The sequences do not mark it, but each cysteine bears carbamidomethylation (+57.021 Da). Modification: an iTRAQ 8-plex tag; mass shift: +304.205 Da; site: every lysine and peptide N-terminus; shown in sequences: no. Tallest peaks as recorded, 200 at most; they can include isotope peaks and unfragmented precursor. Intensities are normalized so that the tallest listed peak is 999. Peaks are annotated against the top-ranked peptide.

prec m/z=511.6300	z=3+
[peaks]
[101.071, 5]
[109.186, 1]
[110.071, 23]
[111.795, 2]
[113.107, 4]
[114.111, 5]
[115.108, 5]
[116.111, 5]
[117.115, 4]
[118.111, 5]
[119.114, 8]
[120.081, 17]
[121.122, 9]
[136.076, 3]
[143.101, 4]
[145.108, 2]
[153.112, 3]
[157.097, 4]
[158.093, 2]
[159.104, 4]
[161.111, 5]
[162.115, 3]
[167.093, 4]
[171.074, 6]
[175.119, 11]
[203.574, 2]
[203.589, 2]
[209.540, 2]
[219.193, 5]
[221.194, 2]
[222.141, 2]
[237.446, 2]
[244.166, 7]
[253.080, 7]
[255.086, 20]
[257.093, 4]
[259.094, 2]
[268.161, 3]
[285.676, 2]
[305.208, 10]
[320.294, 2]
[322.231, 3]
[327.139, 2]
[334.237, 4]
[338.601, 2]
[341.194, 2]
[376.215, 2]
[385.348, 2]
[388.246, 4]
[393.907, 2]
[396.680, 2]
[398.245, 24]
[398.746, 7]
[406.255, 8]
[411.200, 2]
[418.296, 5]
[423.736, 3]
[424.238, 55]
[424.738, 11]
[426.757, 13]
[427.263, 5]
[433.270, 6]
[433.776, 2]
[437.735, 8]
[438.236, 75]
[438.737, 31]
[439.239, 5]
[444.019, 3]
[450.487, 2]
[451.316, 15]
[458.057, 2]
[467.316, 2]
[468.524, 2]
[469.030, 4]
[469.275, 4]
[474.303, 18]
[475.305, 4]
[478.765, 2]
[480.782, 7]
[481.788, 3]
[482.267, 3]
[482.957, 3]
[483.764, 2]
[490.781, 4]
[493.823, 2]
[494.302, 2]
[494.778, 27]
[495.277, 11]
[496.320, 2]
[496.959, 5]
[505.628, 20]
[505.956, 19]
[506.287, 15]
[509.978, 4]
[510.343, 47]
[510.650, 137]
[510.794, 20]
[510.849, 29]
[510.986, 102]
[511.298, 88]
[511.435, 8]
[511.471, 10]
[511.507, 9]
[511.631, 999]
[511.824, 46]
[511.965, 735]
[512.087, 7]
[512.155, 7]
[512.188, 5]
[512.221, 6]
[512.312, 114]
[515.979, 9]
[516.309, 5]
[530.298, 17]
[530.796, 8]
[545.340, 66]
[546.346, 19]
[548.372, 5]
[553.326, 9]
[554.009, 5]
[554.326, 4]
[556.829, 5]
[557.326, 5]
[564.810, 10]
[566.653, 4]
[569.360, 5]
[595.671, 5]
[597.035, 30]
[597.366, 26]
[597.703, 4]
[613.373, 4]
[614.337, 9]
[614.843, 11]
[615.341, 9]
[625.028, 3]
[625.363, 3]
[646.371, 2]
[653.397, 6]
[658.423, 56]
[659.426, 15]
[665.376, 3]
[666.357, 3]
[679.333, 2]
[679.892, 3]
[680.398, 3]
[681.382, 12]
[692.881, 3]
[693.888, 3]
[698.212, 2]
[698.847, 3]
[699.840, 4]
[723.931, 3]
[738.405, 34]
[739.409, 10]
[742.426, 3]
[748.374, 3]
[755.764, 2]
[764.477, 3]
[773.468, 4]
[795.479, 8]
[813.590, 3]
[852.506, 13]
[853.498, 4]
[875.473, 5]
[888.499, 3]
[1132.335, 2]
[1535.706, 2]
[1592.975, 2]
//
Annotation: y1+ = 175.119; y4+ = 474.303; y5+ = 545.340; y6+ = 658.423; y7+ = 795.479; y7++ = 398.245; y8+ = 852.506; y8++ = 426.757; y9++ = 490.781; b1+ = 406.255; b2+ = 553.326; b3+ = 681.382; b4+ = 738.405; b5+ = 875.473; b5++ = 438.236; b6++ = 494.778; b7++ = 530.298; b10++ = 679.892; y1-NH3+ = 158.093; y9-NH3++ = 482.267; b8-H2O++ = 564.810; b9-H2O++ = 614.337; b9-NH3++ = 614.843; a3+ = 653.397; p-H2O+++ = 505.628; p-NH3+++ = 505.956; p+++ = 511.631; imm. Q = 101.071; imm. H = 110.071; reporter ion = 113.107; reporter ion = 114.111; reporter ion = 115.108; reporter ion = 116.111; reporter ion = 117.115; reporter ion = 118.111; reporter ion = 119.114; reporter ion = 121.122; y7++ isotope = 398.746; y8++ isotope = 427.263; b5++ isotope = 438.737; b5++ 2nd isotope = 439.239; y4+ isotope = 475.305; b6++ isotope = 495.277; p-NH3+++ isotope = 506.287; p+++ isotope = 511.965; b7++ isotope = 530.796; y5+ isotope = 546.346; b2+ isotope = 554.326; b9-NH3++ isotope = 615.341; y6+ isotope = 659.426; b10++ isotope = 680.398; b4+ isotope = 739.409
Peptide call: TFQGHLASVLR
Est. probability: 99%
Mods: only the fixed ones
Bond coverage: 8 of 10
Protein: U3 small nucleolar RNA-associated protein 13 C-terminal domain-containing protein (PTTT1_LOCUS53890, A0A8J9XDC3)
Species: Phaeodactylum tricornutum
Neutral mass: 1531.868 Da
Residues whose order the peaks leave open: S8-L10

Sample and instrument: Taxonomy: Phaeodactylum tricornutum. The enzyme used for digestion was trypsin. The experiment used LTQ Orbitrap Velos as its mass spectrometer.